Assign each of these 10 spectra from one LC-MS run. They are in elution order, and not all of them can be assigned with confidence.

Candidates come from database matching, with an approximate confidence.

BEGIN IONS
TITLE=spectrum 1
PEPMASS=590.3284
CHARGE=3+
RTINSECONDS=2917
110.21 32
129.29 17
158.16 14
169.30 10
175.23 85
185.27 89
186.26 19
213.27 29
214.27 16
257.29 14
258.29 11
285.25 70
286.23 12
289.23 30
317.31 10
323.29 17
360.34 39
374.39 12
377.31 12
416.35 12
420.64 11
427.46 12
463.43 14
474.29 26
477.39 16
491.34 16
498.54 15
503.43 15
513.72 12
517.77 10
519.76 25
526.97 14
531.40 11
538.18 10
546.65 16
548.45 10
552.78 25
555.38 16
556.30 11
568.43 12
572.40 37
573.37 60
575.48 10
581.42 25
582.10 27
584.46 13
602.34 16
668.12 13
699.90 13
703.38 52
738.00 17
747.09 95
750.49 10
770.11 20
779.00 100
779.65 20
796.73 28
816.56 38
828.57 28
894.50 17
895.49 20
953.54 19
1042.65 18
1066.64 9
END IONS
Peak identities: 175.23 y1 +R | 374.39 y3 +QA | 503.43 y4 +E | 602.34 y5 +V | 699.90 y11²⁺ | 750.49 y12²⁺ +T | 779.00 y13²⁺ +G | 828.57 y14²⁺ +V | 213.27 b2 +IV | 158.16 y1-NH3 | 575.48 b10-H2O²⁺ | 185.27 a2 | 477.39 y8²⁺ or b8²⁺ | 703.38 y6 or b6 | 816.56 b7 or y7 | 953.54 y8 or b8 | 1066.64 y9 or b9 | 110.21 H immonium
Putative IDs:
1. IVGTK[Carbamidomethyl]M[Oxidation]LHLTVEQAR (0.70)
2. IVGTKM[Oxidation]LH[Carbamidomethyl]LTVEQAR (0.05)
3. none of these (0.25)

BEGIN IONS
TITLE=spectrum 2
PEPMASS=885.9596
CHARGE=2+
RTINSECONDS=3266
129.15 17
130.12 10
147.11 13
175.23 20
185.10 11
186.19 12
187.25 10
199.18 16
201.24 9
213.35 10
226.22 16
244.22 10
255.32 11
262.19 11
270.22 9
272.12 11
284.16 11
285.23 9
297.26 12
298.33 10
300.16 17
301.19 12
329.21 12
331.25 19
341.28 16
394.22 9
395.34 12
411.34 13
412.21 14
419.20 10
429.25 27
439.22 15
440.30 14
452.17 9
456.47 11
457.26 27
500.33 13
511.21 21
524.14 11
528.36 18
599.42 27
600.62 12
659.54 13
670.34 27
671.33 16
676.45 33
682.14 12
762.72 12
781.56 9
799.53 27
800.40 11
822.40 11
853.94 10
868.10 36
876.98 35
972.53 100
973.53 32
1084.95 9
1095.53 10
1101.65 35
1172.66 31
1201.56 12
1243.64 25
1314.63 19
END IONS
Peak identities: 175.23 y1 +R | 262.19 y2 +S | 676.45 y6 | 972.53 y9 +PAQ | 1101.65 y10 +Q[Deamidated] | 1172.66 y11 +A | 1243.64 y12 +A | 1314.63 y13 +A | 244.22 b2 +KD | 457.26 b4 +NV | 528.36 b5 +A | 599.42 b6 +A | 670.34 b7 +A | 799.53 b8 +Q[Deamidated] | 1095.53 b11 +PAQ | 226.22 b2-H2O | 341.28 b3-NH3 | 439.22 b4-H2O | 511.21 b5-NH3 | 429.25 a4 | 500.33 a5 | 876.98 parent-H2O²⁺ | 800.40 b8 13C | 973.53 y9 13C
Putative IDs:
1. KDNVAAAQ[Deamidated]PAQPGLFSR (0.95)
Precursor error: -0.8 ppm
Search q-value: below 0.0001

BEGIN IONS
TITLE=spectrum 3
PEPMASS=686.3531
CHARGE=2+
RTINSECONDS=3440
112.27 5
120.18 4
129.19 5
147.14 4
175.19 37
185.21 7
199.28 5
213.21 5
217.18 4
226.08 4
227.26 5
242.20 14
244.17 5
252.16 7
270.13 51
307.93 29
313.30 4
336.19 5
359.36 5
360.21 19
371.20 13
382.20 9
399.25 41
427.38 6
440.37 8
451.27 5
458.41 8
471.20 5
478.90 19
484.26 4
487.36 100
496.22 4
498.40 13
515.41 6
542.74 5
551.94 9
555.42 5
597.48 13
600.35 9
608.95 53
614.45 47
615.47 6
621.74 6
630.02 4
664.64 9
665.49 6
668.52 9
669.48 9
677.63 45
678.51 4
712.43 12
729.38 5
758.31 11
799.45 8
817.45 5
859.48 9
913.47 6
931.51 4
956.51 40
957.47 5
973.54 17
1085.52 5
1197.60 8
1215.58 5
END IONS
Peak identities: 175.19 y1 +R | 515.41 y4 +ALR | 614.45 y5 +V | 307.93 y5²⁺ | 729.38 y6 +D | 973.54 y8 +PF | 487.36 y8²⁺ | 551.94 y9²⁺ +E | 608.95 y10²⁺ +N | 270.13 b2 +[Delta:H(2)C(2)]-EN | 399.25 b3 +E | 496.22 b4 +P | 758.31 b6 +FD | 1197.60 b10 | 313.30 y2-H2O | 427.38 y3-NH3 | 498.40 y4-NH3 | 597.48 y5-NH3 | 712.43 y6-NH3 | 859.48 y7-NH3 | 956.51 y8-NH3 | 1085.52 y9-NH3 | 252.16 b2-H2O | 382.20 b3-NH3 | 242.20 a2 | 371.20 a3 | 677.63 parent-H2O²⁺ | 120.18 F immonium | 615.47 y5 13C | 957.47 y8-NH3 13C
Putative IDs:
1. [Delta:H(2)C(2)]-ENEPFDVALRR (0.85)
2. none of these (0.15)
Precursor error: -1.9 ppm
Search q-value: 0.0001

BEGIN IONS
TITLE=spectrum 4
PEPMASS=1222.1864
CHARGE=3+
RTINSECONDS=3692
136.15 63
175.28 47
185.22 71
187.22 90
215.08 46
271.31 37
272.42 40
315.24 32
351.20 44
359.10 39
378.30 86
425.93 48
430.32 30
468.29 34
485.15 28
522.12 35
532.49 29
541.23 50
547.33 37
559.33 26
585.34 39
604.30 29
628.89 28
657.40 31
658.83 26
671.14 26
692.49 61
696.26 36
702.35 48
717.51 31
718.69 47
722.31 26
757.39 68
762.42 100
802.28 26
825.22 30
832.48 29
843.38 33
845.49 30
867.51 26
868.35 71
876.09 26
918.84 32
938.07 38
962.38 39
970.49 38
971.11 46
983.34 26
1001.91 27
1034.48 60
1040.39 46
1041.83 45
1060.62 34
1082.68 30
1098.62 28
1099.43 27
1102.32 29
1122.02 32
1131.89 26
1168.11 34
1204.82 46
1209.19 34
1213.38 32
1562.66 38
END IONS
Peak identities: 522.12 y5 | 868.35 y8 +GC[Carbamidomethyl]E | 983.34 y9 +D | 1098.62 y10 +D | 762.42 y14²⁺ | 1041.83 y29³⁺ | 215.08 b2 +TL | 541.23 b4 +YY | 1040.39 b8 | 867.51 b7-NH3 | 187.22 a2 | 378.30 y3 or b3 | 136.15 Y immonium
Putative IDs:
1. TLYYQNTRDGAEDAQDDLAPSIQDDGC[Carbamidomethyl]ESGAC[Carbamidomethyl]K selected as M+1 (0.85)
2. none of these (0.15)
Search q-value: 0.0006

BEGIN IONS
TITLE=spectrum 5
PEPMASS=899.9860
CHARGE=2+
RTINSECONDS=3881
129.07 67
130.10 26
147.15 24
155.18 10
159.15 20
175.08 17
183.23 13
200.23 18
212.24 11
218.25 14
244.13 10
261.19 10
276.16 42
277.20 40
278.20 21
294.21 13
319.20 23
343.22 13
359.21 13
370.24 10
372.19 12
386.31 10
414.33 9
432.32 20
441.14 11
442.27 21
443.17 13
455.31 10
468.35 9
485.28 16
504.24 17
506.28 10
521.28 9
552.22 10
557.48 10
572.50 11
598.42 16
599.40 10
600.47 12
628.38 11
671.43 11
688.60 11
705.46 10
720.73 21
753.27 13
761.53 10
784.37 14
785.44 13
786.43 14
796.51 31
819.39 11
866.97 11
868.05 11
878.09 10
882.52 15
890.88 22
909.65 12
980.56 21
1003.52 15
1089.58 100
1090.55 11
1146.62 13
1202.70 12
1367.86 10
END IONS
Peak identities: 147.15 y1 +K | 218.25 y2 +A | 319.20 y3 +T | 432.32 y4 +L | 705.46 y7 +TGD | 819.39 y9 +GG | 1003.52 y11 +LA | 183.23 b1 +[Delta:H(2)C(2)]-R | 796.51 b7 | 909.65 b8 +L | 980.56 b9 +A | 1367.86 b14 | 129.07 y1-H2O | 200.23 y2-H2O | 414.33 y4-H2O | 155.18 a1 | 212.24 a2 | 890.88 parent-H2O²⁺
Putative IDs:
1. [Delta:H(2)C(2)]-RGQTVLDLAGGTGDLTAK (0.45)
2. none of these (0.55)

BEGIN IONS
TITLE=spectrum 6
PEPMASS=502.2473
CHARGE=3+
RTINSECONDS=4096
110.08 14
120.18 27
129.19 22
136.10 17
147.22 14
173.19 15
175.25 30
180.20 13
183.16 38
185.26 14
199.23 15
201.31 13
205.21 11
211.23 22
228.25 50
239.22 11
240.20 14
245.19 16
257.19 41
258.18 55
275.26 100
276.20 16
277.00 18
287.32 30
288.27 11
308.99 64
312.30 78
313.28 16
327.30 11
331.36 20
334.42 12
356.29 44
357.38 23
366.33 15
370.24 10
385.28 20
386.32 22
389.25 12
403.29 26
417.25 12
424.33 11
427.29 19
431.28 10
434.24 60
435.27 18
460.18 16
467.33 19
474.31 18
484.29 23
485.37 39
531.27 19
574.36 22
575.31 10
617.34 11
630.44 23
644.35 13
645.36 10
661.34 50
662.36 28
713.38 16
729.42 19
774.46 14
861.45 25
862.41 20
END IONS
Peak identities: 175.25 y1 +R | 312.30 y2 +H | 427.29 y3 +D | 574.36 y4 +F | 661.34 y5 +S | 331.36 y5²⁺ | 774.46 y6 +L | 861.45 y7 +S | 431.28 y7²⁺ | 434.24 b3 +[Acetyl]-LMM[Oxidation] | 531.27 b4 +P | 644.35 b5 +I | 366.33 b6²⁺ +S | 713.38 b6-H2O | 110.08 H immonium | 120.18 F immonium | 435.27 b3 13C | 575.31 y4 13C | 662.36 y5 13C
Putative IDs:
1. [Acetyl]-LMM[Oxidation]PISLSFDHR (0.80)
2. [Acetyl]-LM[Oxidation]MPISLSFDHR (0.05)
3. none of these (0.15)

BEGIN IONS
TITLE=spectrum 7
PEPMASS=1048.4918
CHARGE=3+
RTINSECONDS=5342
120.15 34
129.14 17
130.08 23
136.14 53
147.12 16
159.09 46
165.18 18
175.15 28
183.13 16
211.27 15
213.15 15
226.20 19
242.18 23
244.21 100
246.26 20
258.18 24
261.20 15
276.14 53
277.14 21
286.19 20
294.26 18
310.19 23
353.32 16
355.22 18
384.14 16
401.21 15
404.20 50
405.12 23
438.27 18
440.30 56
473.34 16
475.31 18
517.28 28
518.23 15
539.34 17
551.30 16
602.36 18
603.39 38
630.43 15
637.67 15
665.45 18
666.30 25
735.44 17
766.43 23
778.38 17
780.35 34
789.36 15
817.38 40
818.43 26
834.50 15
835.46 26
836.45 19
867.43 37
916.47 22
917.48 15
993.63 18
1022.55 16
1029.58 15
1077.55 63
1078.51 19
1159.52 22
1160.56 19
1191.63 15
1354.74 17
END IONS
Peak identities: 147.12 y1 +K | 244.21 y2 +P | 440.30 y4 +PV | 603.39 y5 +Y | 766.43 y6 +Y | 867.43 y7 +T | 1077.55 y9 +PI | 539.34 y9²⁺ | 1191.63 y10 +N | 1354.74 y11 +Y | 286.19 b2 +WV | 401.21 b3 +D | 789.36 b13²⁺ | 129.14 y1-H2O | 130.08 y1-NH3 | 226.20 y2-H2O | 780.35 b13-H2O²⁺ | 258.18 a2 | 120.15 F immonium | 136.14 Y immonium | 159.09 W immonium | 1078.51 y9 13C
Putative IDs:
1. WVDPHFNDSNYDSIVYNPITYYPVPK (0.90)
Precursor error: -5.6 ppm
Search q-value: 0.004

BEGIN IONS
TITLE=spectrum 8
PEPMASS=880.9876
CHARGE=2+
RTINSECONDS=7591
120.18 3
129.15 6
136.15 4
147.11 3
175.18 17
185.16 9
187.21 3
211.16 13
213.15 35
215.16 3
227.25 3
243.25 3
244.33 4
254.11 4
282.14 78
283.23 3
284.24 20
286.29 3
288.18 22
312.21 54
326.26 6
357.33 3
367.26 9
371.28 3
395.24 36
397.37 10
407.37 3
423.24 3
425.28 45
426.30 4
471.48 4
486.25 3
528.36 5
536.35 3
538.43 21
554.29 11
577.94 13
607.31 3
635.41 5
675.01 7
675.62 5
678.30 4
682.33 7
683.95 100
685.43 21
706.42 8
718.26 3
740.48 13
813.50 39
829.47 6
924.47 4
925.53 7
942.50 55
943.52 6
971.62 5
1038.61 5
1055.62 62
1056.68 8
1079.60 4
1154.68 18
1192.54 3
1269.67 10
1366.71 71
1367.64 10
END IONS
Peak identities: 175.18 y1 +R | 288.18 y2 +L | 425.28 y3 +H | 538.43 y4 +I | 685.43 y5 +F | 813.50 y6 +Q | 942.50 y7 +E | 1055.62 y8 +L | 528.36 y8²⁺ | 1154.68 y9 +V | 577.94 y9²⁺ | 1269.67 y10 +D | 635.41 y10²⁺ | 1366.71 y11 +P | 683.95 y11²⁺ | 740.48 y12²⁺ +L | 211.16 b2 +LN[Ammonia-loss] | 282.14 b3 +A | 395.24 b4 +L | 607.31 b6 +PD | 706.42 b7 +V | 924.47 y7-H2O | 925.53 y7-NH3 | 1038.61 y8-NH3 | 254.11 a3 | 367.26 a4 | 678.30 a7 | 120.18 F immonium | 426.30 y3 13C | 943.52 y7 13C | 1056.68 y8 13C | 1367.64 y11 13C
Putative IDs:
1. LN[Ammonia-loss]ALPDVLEQFIHLR (0.75)
2. none of these (0.25)

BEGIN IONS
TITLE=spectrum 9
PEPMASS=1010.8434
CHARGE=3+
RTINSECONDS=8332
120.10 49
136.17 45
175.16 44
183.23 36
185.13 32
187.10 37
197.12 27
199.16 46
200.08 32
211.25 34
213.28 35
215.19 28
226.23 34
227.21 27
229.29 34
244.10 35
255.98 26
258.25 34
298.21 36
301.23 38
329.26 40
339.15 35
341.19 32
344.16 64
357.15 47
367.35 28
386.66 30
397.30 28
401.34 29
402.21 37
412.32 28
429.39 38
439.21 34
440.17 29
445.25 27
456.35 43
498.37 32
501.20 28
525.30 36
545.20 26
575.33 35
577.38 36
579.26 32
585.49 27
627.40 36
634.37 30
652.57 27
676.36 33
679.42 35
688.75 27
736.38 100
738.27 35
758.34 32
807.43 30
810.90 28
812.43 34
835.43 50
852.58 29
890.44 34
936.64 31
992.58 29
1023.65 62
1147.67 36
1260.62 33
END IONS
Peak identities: 175.16 y1 +R | 679.42 y6 | 736.38 y7 +G | 835.43 y8 +V | 936.64 y9 +T | 1023.65 y10 +S | 244.10 b2 +DK | 301.23 b3 +G | 577.38 b5 +YL | 676.36 b6 +V | 1147.67 b11 or b22²⁺ | 136.17 Y immonium
Putative IDs:
1. DKGYLVSGDLVIVTQGDVM[Oxidation]STVGSTNTTR selected as M+1 (0.90)
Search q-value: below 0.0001

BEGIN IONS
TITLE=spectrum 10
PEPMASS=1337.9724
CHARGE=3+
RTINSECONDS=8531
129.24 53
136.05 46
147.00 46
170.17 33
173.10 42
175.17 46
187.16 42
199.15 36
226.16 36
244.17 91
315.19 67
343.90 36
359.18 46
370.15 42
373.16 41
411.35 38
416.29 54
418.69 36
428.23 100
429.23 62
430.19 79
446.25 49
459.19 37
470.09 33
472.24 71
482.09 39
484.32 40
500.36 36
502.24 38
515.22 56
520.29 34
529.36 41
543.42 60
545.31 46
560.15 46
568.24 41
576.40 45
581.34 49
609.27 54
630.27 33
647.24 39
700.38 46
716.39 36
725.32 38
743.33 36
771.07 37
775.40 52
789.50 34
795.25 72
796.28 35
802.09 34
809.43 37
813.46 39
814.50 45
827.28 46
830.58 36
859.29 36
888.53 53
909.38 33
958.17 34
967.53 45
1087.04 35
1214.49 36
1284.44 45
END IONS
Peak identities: 147.00 y1 +K | 244.17 y2 +P | 430.19 y3 +W | 529.36 y4 +V | 700.38 y6 +GN | 813.46 y7 +L | 647.24 b6 | 775.40 b7 +Q | 888.53 b8 +L | 226.16 y2-H2O
Putative IDs:
1. VEEFAAQLGSSIVLPC[Carbamidomethyl]DVAEDASIDSM[Oxidation]FAELGNVWPK selected as M+1 (0.90)
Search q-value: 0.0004

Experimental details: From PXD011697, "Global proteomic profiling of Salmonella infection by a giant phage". The protease here was trypsin. MS used: Orbitrap Fusion Lumos. Fragment masses are of low resolution, good to about 0.5 m/z.